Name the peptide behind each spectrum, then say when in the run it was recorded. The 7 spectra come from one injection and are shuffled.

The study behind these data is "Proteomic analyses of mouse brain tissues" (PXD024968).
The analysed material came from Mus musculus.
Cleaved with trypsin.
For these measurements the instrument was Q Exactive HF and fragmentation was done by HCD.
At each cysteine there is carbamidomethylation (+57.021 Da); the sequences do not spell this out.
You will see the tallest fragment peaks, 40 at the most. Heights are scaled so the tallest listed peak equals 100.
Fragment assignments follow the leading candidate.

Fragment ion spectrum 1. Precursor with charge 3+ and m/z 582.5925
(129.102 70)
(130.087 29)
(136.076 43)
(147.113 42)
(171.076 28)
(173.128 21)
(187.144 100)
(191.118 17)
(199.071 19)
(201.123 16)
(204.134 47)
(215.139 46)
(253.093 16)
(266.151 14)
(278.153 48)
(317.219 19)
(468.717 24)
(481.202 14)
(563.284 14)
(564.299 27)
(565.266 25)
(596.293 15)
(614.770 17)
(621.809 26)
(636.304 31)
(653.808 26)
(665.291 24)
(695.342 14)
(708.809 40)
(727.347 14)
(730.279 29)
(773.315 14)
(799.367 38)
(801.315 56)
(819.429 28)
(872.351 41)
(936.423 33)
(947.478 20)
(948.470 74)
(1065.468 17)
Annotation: 147.113 = y1; 278.153 = y2; 565.266 = y5; 636.304 = y6; 799.367 = y7; 936.423 = y8; 468.717 = y8++; 1065.468 = y9; 614.770 = y10++; 665.291 = y11++; 708.809 = y12++; 129.102 = y1-H2O; 130.087 = y1-NH3; 199.071 = b2-H2O; 136.076 = imm(Y)
Candidates, best first:
1. ESLSTYEHYASAEMK - 99%
Elution time: 47.0 minutes

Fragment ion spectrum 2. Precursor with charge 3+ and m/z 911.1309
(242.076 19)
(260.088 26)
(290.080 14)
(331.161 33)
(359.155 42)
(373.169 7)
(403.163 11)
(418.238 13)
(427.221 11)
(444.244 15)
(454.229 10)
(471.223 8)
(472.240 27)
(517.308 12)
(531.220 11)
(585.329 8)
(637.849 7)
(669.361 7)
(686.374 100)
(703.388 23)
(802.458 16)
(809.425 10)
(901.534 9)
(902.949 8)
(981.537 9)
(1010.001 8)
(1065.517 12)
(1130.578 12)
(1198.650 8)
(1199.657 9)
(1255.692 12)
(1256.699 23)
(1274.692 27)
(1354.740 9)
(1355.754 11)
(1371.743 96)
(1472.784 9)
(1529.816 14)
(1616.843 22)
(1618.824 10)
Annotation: 418.238 = y3; 517.308 = y4; 703.388 = y5; 802.458 = y6; 901.534 = y7; 1274.692 = y10; 637.849 = y10++; 1371.743 = y11; 686.374 = y11++; 1472.784 = y12; 1529.816 = y13; 1616.843 = y14; 1010.001 = y17++; 1130.578 = y19++; 260.088 = b3; 359.155 = b4; 472.240 = b5; 585.329 = b6; 1065.517 = y18-NH3++; 242.076 = b3-H2O; 454.229 = b5-H2O; 331.161 = a4; 444.244 = a5; 290.080 = CE internal; 403.163 = CEI internal; 471.223 = PPFE internal; 531.220 = LQCE internal; 669.361 = PPFEVV internal
Candidates, best first:
1. GSDVILQCEISGTPPFEVVWVKDR - 99%
Elution time: 79.0 minutes

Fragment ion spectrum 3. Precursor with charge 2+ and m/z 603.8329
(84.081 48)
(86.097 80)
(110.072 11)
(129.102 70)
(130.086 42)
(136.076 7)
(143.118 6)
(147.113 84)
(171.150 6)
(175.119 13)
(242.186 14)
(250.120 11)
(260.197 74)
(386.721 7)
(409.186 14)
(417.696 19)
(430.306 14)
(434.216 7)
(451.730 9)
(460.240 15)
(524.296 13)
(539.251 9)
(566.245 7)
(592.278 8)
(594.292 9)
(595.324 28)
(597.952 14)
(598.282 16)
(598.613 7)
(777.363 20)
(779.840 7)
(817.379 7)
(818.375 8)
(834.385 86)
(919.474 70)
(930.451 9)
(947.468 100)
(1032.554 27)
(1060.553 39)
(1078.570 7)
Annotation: 147.113 = y1; 260.197 = y2; 430.306 = y4; 434.216 = b3; 777.363 = b6; 834.385 = b7; 417.696 = b7++; 947.468 = b8; 1060.553 = b9; 129.102 = y1-H2O; 130.086 = y1-NH3; 242.186 = y2-H2O; 409.186 = b7-NH3++; 930.451 = b8-NH3; 250.120 = a2; 919.474 = a8; 1032.554 = a9; 595.324 = p-NH3++; 84.081 = imm(K-NH3); 86.097 = imm(L/I); 136.076 = imm(Y)
Candidates, best first:
1. NYRNTQGILK - 99%
Elution time: 20.3 minutes

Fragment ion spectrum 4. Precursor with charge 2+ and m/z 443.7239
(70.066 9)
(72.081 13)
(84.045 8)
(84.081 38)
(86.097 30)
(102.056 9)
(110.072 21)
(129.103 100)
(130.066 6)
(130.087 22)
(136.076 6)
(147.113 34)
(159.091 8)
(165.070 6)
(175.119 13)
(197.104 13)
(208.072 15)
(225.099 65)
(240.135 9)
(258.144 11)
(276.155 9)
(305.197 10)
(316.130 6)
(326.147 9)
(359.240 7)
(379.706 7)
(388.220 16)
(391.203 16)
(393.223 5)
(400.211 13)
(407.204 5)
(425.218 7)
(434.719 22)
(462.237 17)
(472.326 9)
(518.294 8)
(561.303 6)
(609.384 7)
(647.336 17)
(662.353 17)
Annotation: 147.113 = y1; 276.155 = y2; 462.237 = y3; 561.303 = y4; 662.353 = y5; 400.211 = y6++; 225.099 = b2; 326.147 = b3; 425.218 = b4; 129.103 = y1-H2O; 130.087 = y1-NH3; 258.144 = y2-H2O; 391.203 = y6-H2O++; 407.204 = b4-H2O; 197.104 = a2; 434.719 = p-H2O++; 316.130 = WE internal; 72.081 = imm(V); 84.045 = imm(E-H2O); 84.081 = imm(K-NH3); 102.056 = imm(E); 110.072 = imm(H); 159.091 = imm(W)
Candidates, best first:
1. SHTVWEK - 99%
Elution time: 14.8 minutes

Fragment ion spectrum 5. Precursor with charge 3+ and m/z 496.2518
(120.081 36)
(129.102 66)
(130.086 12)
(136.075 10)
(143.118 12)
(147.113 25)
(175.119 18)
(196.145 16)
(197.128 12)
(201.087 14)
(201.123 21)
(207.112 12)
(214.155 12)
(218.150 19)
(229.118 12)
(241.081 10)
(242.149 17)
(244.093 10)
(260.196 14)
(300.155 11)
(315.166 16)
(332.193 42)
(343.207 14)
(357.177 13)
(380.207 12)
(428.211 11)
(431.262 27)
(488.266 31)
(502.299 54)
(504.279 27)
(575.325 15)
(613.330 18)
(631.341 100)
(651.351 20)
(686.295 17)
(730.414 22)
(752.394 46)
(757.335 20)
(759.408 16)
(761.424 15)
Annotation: 147.113 = y1; 218.150 = y2; 332.193 = y3; 431.262 = y4; 502.299 = y5; 631.341 = y6; 730.414 = y7; 242.149 = b2; 357.177 = b3; 428.211 = b4; 686.295 = b6; 757.335 = b7; 129.102 = y1-H2O; 130.086 = y1-NH3; 201.123 = y2-NH3; 315.166 = y3-NH3; 613.330 = y6-H2O; 214.155 = a2; 201.087 = AE internal; 229.118 = VE internal; 244.093 = QD internal; 300.155 = EAV internal
Candidates, best first:
1. LQDAEEAVEAVNAK - 99%
Elution time: 43.9 minutes

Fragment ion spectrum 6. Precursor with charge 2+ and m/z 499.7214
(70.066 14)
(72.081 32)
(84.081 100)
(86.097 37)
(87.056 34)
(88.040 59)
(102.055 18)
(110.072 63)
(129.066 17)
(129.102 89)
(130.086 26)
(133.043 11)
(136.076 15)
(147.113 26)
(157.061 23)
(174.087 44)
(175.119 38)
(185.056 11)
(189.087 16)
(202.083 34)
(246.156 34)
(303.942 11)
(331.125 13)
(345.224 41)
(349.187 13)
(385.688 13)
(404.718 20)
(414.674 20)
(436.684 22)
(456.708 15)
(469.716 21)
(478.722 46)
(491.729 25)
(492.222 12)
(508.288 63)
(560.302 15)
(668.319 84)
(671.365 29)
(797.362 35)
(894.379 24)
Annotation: 175.119 = y1; 246.156 = y2; 345.224 = y3; 508.288 = y4; 668.319 = y5; 797.362 = y6; 202.083 = b2; 331.125 = b3; 185.056 = b2-NH3; 87.056 = a1; 174.087 = a2; 72.081 = imm(V); 102.055 = imm(E); 133.043 = imm(C(cam)); 136.076 = imm(Y)
Candidates, best first:
1. NSECYVAR - 99%
Elution time: 16.3 minutes

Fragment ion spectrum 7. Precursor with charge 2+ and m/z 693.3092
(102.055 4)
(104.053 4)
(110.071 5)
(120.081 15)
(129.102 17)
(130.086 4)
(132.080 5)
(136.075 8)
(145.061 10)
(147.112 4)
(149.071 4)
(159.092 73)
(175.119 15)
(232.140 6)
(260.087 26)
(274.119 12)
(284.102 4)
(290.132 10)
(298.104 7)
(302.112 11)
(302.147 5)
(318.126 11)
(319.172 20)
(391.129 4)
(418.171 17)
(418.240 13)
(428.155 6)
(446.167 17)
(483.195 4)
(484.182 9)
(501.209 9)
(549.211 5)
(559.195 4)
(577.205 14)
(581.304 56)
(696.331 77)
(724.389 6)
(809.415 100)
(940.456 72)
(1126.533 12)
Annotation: 175.119 = y1; 232.140 = y2; 319.172 = y3; 418.240 = y4; 581.304 = y5; 696.331 = y6; 809.415 = y7; 940.456 = y8; 1126.533 = y9; 145.061 = b2; 260.087 = b3; 446.167 = b4; 577.205 = b5; 302.147 = y3-NH3; 428.155 = b4-H2O; 559.195 = b5-H2O; 418.171 = a4; 549.211 = a5; 274.119 = DW-CO internal; 290.132 = WM-CO internal; 302.112 = DW internal; 318.126 = WM internal; 104.053 = imm(M); 136.075 = imm(Y); 159.092 = imm(W)
Candidates, best first:
1. SGDWMIDYVSGR - 99%
Elution time: 71.4 minutes